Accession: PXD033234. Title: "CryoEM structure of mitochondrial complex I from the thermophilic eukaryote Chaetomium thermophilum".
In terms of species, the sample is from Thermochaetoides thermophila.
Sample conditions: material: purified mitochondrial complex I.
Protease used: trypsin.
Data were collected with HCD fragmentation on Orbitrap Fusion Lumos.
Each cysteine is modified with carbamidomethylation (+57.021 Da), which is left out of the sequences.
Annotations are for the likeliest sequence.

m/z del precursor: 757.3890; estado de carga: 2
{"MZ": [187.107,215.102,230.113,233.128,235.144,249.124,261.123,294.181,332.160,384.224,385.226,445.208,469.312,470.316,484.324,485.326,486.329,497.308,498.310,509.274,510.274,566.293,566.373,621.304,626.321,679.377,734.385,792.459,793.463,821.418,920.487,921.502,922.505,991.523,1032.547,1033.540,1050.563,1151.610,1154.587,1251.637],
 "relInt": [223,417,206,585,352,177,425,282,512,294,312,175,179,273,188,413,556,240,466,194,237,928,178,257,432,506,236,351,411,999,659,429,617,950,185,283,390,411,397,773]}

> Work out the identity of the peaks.
y5 (621.304), y6 (734.385), y7 (821.418), y8 (920.487), y9 (991.523), y10 (1154.587), y11 (1251.637), y11^2+ (626.321), a2 (235.144), int PYA (332.160)

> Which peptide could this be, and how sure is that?
VYPYAVSLMESVR
How sure: 0.99
Apparently also in the isolation window: VDFTQELIGSQFK/2 at m/z 756.39, with b2 (215.102), y2 (294.181), y4 (509.274), y5 (566.293), y6 (679.377), y7 (792.459), y8 (921.502)